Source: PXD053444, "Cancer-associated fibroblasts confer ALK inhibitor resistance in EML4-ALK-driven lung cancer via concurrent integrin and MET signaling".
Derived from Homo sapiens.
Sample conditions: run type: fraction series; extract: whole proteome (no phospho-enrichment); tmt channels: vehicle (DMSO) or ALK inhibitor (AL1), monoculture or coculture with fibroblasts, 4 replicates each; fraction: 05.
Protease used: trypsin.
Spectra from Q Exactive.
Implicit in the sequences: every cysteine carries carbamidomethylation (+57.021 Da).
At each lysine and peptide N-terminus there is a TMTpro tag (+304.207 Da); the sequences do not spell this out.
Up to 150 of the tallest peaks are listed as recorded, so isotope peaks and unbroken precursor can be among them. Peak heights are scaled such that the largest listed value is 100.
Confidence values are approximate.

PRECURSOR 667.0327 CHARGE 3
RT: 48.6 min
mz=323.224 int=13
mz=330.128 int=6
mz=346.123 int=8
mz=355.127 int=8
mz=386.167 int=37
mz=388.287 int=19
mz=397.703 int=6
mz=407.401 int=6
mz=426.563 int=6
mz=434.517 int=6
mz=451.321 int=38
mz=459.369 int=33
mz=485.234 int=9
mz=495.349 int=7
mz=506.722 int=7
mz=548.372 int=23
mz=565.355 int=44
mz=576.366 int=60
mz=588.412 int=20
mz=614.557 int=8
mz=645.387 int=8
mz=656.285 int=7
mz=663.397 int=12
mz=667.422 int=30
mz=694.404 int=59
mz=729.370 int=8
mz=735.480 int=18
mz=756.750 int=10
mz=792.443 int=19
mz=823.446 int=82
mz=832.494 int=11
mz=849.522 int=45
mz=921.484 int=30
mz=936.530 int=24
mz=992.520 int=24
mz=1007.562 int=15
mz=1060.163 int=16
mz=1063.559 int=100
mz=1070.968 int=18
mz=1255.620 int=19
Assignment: TGISEEAAIEENK [99%]
Monoisotopic mass: 1998.0766 Da
Precursor mass error: -0.2 ppm
Bond coverage: 9 of 12
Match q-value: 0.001
Organism: Homo sapiens
Measured neutral mass: 1998.076 Da
Order not fixed by the main ion series: T1-I3, E11-N12
Assignments: 451.321: y1; 694.404: y3; 823.446: y4; 936.530: y5; 1007.562: y6; 576.366: b3; 663.397: b4; 792.443: b5; 921.484: b6; 992.520: b7; 1063.559: b8; 645.387: b4-H2O; 548.372: a3; 330.128: internal-EEA; 346.123: internal-SEE